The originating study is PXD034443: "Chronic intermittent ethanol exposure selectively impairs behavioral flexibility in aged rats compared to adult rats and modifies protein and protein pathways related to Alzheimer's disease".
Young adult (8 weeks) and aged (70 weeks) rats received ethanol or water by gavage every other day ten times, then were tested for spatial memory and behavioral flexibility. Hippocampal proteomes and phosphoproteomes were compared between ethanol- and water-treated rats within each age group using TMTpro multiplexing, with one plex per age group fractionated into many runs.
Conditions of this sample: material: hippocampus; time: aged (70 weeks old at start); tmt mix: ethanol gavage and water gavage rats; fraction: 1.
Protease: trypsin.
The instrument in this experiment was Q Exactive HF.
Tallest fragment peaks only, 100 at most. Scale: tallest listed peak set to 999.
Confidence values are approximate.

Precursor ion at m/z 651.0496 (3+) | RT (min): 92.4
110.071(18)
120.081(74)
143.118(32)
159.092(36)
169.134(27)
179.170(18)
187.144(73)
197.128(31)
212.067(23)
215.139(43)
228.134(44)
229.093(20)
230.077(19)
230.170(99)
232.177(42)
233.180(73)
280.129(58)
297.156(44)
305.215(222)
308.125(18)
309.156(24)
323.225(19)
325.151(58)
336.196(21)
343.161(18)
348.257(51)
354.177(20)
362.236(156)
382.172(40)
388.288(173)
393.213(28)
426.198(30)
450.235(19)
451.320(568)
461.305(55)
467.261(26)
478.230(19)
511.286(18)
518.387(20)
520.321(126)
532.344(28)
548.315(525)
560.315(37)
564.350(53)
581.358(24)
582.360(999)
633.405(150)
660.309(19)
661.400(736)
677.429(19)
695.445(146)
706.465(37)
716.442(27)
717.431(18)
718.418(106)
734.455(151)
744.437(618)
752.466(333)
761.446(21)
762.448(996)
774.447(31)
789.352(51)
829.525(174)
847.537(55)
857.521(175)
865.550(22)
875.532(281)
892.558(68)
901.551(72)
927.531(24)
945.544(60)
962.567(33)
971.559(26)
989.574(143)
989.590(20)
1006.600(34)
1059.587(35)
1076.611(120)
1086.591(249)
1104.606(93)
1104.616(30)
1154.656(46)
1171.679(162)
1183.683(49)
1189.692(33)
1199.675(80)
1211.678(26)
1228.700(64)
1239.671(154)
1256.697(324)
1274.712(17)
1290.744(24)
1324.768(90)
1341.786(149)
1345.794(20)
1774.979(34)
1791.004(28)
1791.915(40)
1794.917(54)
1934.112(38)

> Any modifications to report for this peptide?
Yes, this peptide carries a TMTpro tag on the N-terminus, ammonia loss on N7 and a TMTpro tag on K12.

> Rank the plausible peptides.
(tmtpro)-GWLTINN(-nh3)IGIMK(tmtpro)
Match probability: 90%
Lower-ranked matches: n/a

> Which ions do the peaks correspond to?
m/z 159.092: imm. W
m/z 187.144: int LT-CO
m/z 197.128: int LT-H2O
m/z 212.067: int NN(-nh3)
m/z 215.139: int LT
m/z 228.134: int IN
m/z 305.215: intact tag
m/z 325.151: int INN(-nh3)
m/z 362.236: b1
m/z 382.172: int NN(-nh3)IG
m/z 426.198: int TINN(-nh3)
m/z 451.320: y1
m/z 520.321: a2
m/z 548.315: b2
m/z 564.350: y2-H2O
m/z 582.360: y2
m/z 633.405: a3
m/z 661.400: b3
m/z 677.429: y3-H2O
m/z 695.445: y3
m/z 734.455: y4-H2O
m/z 744.437: b4-H2O
m/z 752.466: y4
m/z 762.448: b4
m/z 847.537: a5
m/z 857.521: b5-H2O
m/z 865.550: y5
m/z 875.532: b5
m/z 945.544: y6-NH3
m/z 962.567: y6
m/z 971.559: b6-H2O
m/z 989.574: b6
m/z 1059.587: y7-NH3
m/z 1076.611: y7
m/z 1086.591: b7
m/z 1171.679: a8
m/z 1189.692: y8
m/z 1199.675: b8
m/z 1228.700: a9
m/z 1239.671: b9-NH3
m/z 1256.697: b9
m/z 1290.744: y9

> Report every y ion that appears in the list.
y1, y2, y3, y4, y5, y6, y7, y8 and y9.

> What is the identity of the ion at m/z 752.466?
The signal at m/z 752.466 corresponds to y4, namely the last 4 residues (GIMK), charge 1+.

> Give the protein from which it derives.
Dynamin-1 (Dnm1, P21575), residues 524 to 535.